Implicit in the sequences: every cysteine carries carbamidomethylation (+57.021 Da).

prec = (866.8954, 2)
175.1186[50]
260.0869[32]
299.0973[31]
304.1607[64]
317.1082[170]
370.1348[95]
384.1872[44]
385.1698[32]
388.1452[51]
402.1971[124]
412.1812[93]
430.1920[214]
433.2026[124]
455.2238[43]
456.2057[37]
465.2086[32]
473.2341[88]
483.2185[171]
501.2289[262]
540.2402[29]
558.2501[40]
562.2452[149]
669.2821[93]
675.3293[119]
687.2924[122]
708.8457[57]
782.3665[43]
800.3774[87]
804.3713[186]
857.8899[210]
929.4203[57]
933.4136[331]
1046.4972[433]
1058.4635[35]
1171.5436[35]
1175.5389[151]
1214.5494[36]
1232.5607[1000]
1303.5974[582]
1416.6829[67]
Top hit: GSGDLAGELEELEEER
Confidence: 99%
Also possible: nothing close
PTMs: none
Theoretical neutral mass: 1731.7799 Da
Mass error: -2.1 ppm
Bond coverage: 12 of 15
Fragment matches: 175.1186 (y1); 304.1607 (y2); 433.2026 (y3); 562.2452 (y4); 675.3293 (y5); 804.3713 (y6); 933.4136 (y7); 1046.4972 (y8); 1175.5389 (y9); 1232.5607 (y10); 1303.5974 (y11); 1416.6829 (y12); 708.8457 (y12++); 317.1082 (b4); 430.1920 (b5); 501.2289 (b6); 558.2501 (b7); 687.2924 (b8); 800.3774 (b9); 929.4203 (b10); 1058.4635 (b11); 1171.5436 (b12); 1214.5494 (y10-H2O); 299.0973 (b4-H2O); 412.1812 (b5-H2O); 483.2185 (b6-H2O); 540.2402 (b7-H2O); 669.2821 (b8-H2O); 782.3665 (b9-H2O); 402.1971 (a5); 473.2341 (a6); 857.8899 (p-H2O++); 260.0869 (internal SGD)

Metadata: The sample: run type: standard. The experiment used HCD for fragmentation. These are synthetic peptides, not a digest.